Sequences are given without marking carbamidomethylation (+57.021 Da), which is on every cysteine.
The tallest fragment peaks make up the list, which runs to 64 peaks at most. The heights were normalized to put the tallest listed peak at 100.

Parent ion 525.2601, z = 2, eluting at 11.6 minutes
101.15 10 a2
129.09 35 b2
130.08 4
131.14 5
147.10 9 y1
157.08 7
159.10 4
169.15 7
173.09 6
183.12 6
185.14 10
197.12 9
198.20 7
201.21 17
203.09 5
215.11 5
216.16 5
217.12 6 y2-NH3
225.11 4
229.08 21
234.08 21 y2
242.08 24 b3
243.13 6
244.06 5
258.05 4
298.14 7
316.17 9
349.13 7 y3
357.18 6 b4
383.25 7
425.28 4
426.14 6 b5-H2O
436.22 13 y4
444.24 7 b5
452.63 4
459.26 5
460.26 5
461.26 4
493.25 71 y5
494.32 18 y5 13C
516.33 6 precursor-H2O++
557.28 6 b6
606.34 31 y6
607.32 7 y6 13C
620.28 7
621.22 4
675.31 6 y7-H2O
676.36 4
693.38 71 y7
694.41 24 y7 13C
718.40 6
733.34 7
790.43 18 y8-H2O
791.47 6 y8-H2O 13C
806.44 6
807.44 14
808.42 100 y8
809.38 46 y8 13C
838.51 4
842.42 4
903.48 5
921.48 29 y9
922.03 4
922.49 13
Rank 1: GALDSLGSDSK (99%)
Matched intensity: 69%; Cleavages seen: 9 of 10; Protein: Glutamine synthetase (Nmar_1771, A9A3W7); Location: 431-441; Taxon: Nitrosopumilus maritimus; Neutral mass: 1048.506 Da

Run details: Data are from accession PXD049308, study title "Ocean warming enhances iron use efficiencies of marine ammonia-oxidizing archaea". Source organism: Nitrosopumilus maritimus SCM1. Sample details: strain: SCM1; material: whole cells; medium: trace metal clean medium with 1 mM ammonia. The enzyme used for digestion was trypsin. Instrument: Orbitrap Fusion. MS2 resolution: low (0.5 m/z tolerance).